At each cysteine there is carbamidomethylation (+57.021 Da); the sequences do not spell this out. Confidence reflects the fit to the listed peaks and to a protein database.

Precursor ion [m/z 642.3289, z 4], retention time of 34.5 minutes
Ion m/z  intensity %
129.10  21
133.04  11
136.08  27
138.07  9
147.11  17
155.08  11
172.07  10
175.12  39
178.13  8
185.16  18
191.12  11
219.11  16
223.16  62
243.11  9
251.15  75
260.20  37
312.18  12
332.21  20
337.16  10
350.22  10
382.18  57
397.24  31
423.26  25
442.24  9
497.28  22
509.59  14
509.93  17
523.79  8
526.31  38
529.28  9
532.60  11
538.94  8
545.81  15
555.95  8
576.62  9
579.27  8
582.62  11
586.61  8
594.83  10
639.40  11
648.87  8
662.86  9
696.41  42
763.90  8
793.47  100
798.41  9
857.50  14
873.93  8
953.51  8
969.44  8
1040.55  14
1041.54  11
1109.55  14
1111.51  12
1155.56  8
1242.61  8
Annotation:
133.04,Imm-C(cam)
155.08,int GP
175.12,y1
223.16,a2
251.15,b2
312.18,y2
332.21,b3-H2O
350.22,b3
397.24,y7++
442.24,b12+++
497.28,b9++
509.59,b14+++
509.93,b14+++ isotope
526.31,y4
545.81,b10++
639.40,y5
662.86,b12++
696.41,y6
763.90,b14++
793.47,y7
798.41,b15-H2O++
953.51,y8
1155.56,y10
1242.61,y11
Best hit: HLVSLTERGPPHSDSCPGLTLHR (confident)
PTMs: only the fixed ones
Precursor error: -0.2 ppm
Organism: Homo sapiens
Stretches of unproven order: H1-L2, S4-G9, P11-H12, T20-L21

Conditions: Material from Homo sapiens was analysed. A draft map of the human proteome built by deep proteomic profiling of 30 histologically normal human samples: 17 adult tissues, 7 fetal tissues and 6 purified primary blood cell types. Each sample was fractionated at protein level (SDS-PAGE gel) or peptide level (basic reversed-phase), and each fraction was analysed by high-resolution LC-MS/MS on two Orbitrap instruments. The sample: clinical group: histologically normal; time: fetal; material: ovary; extract: basic reversed-phase peptide fractionation; method: basic reversed-phase fractionation, LTQ Orbitrap Elite; fraction: 22. Digestion: trypsin. These are HCD spectra.